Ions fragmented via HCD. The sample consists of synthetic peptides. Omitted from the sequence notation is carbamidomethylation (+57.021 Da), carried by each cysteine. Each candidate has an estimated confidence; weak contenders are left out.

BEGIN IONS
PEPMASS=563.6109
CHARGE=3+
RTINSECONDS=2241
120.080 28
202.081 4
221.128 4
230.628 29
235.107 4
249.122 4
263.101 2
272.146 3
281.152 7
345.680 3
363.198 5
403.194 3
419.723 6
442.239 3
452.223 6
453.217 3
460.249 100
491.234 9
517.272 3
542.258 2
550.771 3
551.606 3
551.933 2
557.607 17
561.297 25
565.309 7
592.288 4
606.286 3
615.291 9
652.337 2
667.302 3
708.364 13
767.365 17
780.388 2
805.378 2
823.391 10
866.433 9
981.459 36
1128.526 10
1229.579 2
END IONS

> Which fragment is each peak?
[(363.20, "y3 +TSR"), (460.25, "y4 +P"), (230.63, "y4²⁺"), (561.30, "y5 +T"), (281.15, "y5²⁺"), (708.36, "y6 +F"), (823.39, "y7 +D"), (202.08, "b2 +SN"), (452.22, "b4 +IH"), (565.31, "b5 +L"), (652.34, "b6 +S"), (767.37, "b7 +D"), (866.43, "b8 +V"), (981.46, "b9 +D"), (491.23, "b9²⁺"), (1128.53, "b10 +F"), (1229.58, "b11 +T"), (615.29, "b11²⁺"), (442.24, "y4-H2O"), (272.15, "y5-H2O²⁺"), (345.68, "y6-H2O²⁺"), (805.38, "y7-H2O"), (403.19, "y7-H2O²⁺"), (453.22, "y8-NH3²⁺"), (606.29, "b11-H2O²⁺"), (557.61, "prec-H2O³⁺"), (221.13, "internal FT-CO"), (235.11, "internal DF-CO"), (249.12, "internal FT"), (263.10, "internal DF"), (120.08, "immonium F")]

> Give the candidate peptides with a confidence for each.
1. SNIHLSDVDFTPTSR	firm

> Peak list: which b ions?
b2, b4, b5, b6, b7, b8, b9, b10 and b11.

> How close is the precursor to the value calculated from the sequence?
The expected m/z is 563.6128, making the error -3.4 ppm.

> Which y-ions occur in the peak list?
y3, y4, y5, y6 and y7.

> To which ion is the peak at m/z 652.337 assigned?
The peak at m/z 652.337 is assigned to b6, which represents the first 6 residues (SNIHLS), charge 1+.